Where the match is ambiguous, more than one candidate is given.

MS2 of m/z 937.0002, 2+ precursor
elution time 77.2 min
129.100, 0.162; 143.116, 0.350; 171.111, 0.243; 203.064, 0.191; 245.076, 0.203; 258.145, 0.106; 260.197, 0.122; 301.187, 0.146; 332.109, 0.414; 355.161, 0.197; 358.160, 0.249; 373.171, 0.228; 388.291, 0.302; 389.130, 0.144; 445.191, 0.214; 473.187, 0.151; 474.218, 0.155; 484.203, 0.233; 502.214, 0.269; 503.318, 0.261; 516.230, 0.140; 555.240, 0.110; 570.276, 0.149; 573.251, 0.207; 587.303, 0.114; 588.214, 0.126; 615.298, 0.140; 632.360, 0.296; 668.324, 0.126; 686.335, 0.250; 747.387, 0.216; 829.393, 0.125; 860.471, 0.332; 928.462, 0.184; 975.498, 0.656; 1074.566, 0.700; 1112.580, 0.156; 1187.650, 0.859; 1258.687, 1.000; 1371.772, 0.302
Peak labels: 260.197 y2 +LK, 388.291 y3 +K, 503.318 y4 +D, 632.360 y5 +E, 747.387 y6 +D, 860.471 y7 +L, 975.498 y8 +D, 1074.566 y9 +V, 1187.650 y10 +L, 1258.687 y11 +A, 1371.772 y12 +L, 171.111 b2 +GL, 258.145 b3 +S, 373.171 b4 +D, 502.214 b5 +E, 615.298 b6 +L, 686.335 b7 +A, 129.100 y1-H2O, 355.161 b4-H2O, 484.203 b5-H2O, 668.324 b7-H2O, 143.116 a2, 474.218 a5, 587.303 a6, 203.064 internal-SD, 245.076 internal-DE, 332.109 internal-SDE, 358.160 internal-DEL, 445.191 internal-LSDE, 473.187 internal-DLDE
Peptide matches:
* GLSDELALVDLDEDKLK (confidence 90%)
Calculated mass: 1871.9728 Da; Error: +7.0 ppm; Organism: Homo sapiens; Order not fixed by the main ion series: G1-L2, L16-K17

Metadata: The analysed material came from Homo sapiens. Recorded for this sample: clinical group: histologically normal; time: adult; material: testis; extract: basic reversed-phase peptide fractionation; method: basic reversed-phase fractionation, LTQ Orbitrap Elite; fraction: 04. Protease for the digest: trypsin. Which fragmentation method? HCD.